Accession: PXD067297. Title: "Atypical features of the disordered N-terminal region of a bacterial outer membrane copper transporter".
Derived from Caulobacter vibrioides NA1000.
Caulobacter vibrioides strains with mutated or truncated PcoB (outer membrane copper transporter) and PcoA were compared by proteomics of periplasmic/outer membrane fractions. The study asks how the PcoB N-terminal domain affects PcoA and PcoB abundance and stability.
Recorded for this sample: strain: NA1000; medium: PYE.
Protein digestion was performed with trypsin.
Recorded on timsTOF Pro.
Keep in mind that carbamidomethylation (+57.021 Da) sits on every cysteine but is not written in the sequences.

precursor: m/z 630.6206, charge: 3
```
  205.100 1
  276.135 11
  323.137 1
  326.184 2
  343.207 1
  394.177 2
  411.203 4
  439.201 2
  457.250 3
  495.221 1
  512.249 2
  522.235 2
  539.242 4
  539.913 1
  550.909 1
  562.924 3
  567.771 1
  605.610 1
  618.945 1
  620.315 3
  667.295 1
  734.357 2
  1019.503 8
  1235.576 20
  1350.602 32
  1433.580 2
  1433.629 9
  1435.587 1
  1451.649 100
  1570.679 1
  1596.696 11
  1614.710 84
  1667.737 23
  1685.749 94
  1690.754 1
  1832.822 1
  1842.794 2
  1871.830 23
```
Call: GFAYTDTDRENYNPAR
Confidence in the match: 99%
Precursor error: +3.2 ppm | Stretches of unproven order: R9-E10, P14-R16
Assignments:
- 205.100: b2
- 276.135: b3
- 326.184: y3-NH3
- 343.207: y3
- 411.203: a4
- 439.201: b4
- 457.250: y4
- 522.235: b5-H2O
- 567.771: y9^2
- 620.315: y5
- 667.295: y11-NH3^2
- 734.357: y6
- 1019.503: y8
- 1235.576: y10
- 1350.602: y11
- 1433.580: b12
- 1433.629: y12-H2O
- 1451.649: y12
- 1596.696: y13-H2O
- 1614.710: y13
- 1667.737: y14-H2O
- 1685.749: y14
- 1832.822: y15